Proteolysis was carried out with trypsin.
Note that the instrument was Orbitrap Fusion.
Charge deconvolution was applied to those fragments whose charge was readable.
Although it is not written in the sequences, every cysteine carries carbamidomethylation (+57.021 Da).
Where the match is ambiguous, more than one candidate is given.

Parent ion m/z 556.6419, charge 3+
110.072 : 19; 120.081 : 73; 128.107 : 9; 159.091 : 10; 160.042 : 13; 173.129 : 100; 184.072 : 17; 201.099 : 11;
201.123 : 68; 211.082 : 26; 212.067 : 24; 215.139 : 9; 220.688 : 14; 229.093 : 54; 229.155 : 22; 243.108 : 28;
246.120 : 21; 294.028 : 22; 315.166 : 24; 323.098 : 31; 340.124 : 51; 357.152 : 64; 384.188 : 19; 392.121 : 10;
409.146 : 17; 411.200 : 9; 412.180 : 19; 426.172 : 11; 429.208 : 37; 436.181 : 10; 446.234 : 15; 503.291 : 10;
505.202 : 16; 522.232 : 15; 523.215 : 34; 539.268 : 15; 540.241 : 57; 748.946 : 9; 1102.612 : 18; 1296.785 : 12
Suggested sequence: VTLDHPEIFLVQTR
Assignment confidence: tentative, 60%
Neutral mass: 1666.904 Da
Explained peaks: 110.072 immonium H, 120.081 immonium F, 173.129 a2, 201.123 b2, 503.291 y4, 1102.612 y9